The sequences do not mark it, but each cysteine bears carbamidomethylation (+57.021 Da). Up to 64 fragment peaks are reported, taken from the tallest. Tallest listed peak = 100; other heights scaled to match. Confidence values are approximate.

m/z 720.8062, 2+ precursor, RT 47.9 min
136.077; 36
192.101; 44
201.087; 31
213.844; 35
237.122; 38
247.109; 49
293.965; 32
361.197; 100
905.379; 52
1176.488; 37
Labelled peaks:
* 361.197 = y2 +WR
* 905.379 = y8
* 1176.488 = y11 +AEA
* 247.109 = b2-H2O
* 237.122 = a2
* 201.087 = internal AE
* 136.077 = Y immonium
Possible sequences: {"YTAEADAAGDDWR": "highly likely"}
Modified residues: none
Chemical formula: C61H85N17O24
Monoisotopic mass: 1439.5953 Da
Matched intensity: 76%
Bond coverage: 3 of 12
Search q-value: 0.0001
Protein match: Tetratricopeptide repeat protein (F6W70_06970, A0A4Y4BCP8)
Position in protein: 101-113
Measured neutral mass: 1439.598 Da
Residues whose order the peaks leave open: Y1-T2, A3-A5, D6-D11, W12-R13

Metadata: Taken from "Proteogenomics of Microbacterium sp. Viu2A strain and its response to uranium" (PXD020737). Species sampled: Microbacterium sp. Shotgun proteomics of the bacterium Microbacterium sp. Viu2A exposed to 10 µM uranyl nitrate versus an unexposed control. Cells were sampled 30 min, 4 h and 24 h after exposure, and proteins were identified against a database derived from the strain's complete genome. The enzyme used for digestion was trypsin. Mass spectrometer used: Q Exactive HF.